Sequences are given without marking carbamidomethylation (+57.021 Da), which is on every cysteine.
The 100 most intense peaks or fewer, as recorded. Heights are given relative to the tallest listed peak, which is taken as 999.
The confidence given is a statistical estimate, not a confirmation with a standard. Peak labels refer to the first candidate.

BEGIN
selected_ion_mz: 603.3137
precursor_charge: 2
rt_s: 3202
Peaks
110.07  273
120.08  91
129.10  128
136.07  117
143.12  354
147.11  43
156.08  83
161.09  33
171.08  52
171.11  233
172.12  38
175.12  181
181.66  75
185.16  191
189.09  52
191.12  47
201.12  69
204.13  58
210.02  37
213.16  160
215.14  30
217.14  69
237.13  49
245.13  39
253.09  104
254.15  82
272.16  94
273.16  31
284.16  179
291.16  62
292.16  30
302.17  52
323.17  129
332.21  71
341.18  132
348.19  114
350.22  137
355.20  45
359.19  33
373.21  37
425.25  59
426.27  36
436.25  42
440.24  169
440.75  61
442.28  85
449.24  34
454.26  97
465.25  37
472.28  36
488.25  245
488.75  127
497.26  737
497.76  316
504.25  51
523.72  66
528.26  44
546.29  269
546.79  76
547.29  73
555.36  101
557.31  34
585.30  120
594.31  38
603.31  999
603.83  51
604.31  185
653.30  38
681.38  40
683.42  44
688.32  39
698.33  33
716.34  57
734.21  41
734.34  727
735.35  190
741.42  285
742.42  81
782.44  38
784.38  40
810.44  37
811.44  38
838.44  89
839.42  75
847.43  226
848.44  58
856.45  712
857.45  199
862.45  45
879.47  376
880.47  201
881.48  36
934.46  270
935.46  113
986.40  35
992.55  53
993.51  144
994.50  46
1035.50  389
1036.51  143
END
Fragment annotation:
129.10: y1-H2O
143.12: a2
147.11: y1
171.11: b2
172.12: b2 iso1
204.13: y2
254.15: b3-H2O
272.16: b3
273.16: b3 iso1
291.16: y3
341.18: b4-H2O
348.19: y4
359.19: b4
454.26: b5-H2O
472.28: b5
546.29: y6
547.29: y6 iso1
585.30: b6-H2O
594.31: parent-H2O++
603.31: parent++
716.34: y8-H2O
734.34: y8
735.35: y8 iso1
847.43: y9
848.44: y9 iso1
934.46: y10
935.46: y10 iso1
1035.50: y11
1036.51: y11 iso1
Best hit: AVTSLMGPTGSGK 99%
Elemental formula: C50H88N14O18S
Precursor mass error: +0.6 ppm
Protein match: Phosphate import ATP-binding protein PstB 2 (pstB2, P9WQK9)
Residues: 48-60
Precursor neutral mass: 1204.613 Da

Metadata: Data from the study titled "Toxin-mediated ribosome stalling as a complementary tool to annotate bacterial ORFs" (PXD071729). The sample analysed here came from Mycobacterium tuberculosis H37Rv. Proteins were proteolysed with trypsin. What were the spectra measured on? Orbitrap Eclipse.